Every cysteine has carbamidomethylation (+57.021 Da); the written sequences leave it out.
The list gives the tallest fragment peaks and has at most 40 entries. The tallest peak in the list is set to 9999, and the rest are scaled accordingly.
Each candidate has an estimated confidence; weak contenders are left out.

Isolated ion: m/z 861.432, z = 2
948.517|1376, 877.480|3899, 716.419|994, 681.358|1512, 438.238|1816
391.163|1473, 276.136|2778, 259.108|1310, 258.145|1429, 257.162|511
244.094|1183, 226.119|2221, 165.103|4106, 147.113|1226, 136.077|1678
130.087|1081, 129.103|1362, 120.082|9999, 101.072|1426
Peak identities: 147.113 [y1] | 438.238 [y3] | 681.358 [y6] | 877.480 [y8] | 948.517 [y9] | 276.136 [b2] | 391.163 [b3] | 129.103 [y1-H2O] | 130.087 [y1-NH3] | 257.162 [y2-H2O] | 258.145 [y2-NH3] | 259.108 [b2-NH3] | 226.119 [PQ internal] | 244.094 [QD internal] | 101.072 [imm Q] | 120.082 [imm F] | 136.077 [imm Y]
Peptide candidates:
  FQDTGPQAPVGSVYQK: 90%
Matched intensity: 88%
Cleavages seen: 7 of 15
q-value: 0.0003
Taxon: Equus caballus

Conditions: The sample is from Equus caballus. Synovial fluid from horses with varying osteoarthritis severity was analysed by label-free proteomics, both native and after ProteoMiner depletion. The study aims to find protein markers that stratify osteoarthritis severity. Experimental condition: material: synovial fluid; extract: ProteoMiner depleted. The sample was digested using trypsin. Instrument: Q Exactive.